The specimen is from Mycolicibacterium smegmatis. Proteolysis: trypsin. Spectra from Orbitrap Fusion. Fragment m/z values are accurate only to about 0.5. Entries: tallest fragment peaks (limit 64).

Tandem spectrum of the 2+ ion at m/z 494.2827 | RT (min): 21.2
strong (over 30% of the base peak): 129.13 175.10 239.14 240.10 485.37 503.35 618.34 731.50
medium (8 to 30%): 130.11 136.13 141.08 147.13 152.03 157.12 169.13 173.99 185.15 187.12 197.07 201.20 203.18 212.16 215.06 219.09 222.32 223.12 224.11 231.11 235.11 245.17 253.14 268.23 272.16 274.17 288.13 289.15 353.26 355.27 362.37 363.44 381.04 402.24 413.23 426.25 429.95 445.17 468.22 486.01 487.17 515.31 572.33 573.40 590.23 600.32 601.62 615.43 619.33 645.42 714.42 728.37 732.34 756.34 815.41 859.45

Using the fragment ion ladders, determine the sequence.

Precursor (2+) at m/z 494.2827: neutral mass 986.551 Da.

The y series is read from the C-terminus and starts from water plus a proton (19.018):
y1 175.10: +156.08 = R
y2 289.15: +114.05 = N
y3 402.24: +113.09 = L/I
y4 503.35: +101.11 = T
y5 618.34: +114.99 = D
y6 731.50: +113.16 = L/I
y7 859.45: +127.95 = K/Q
What is left from the last y ion to MH+: 128.11 = K/Q

For the matched peptide, QKIDTLNR, the calculated mass is 986.551 Da. These steps cannot tell L from I or K from Q.

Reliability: confident, 99%
Annotated peaks: y6 at 731.50, y5 at 618.34, b2-H2O at 239.14, y4 at 503.35, y1 at 175.10, y6 isotope at 732.34, y5-H2O at 600.32, y3 at 402.24, y2-NH3 at 272.16, b3-NH3 at 353.26, y2 at 289.15, y7 at 859.45, y5 isotope at 619.33, y1-H2O at 157.12, y6-NH3 at 714.42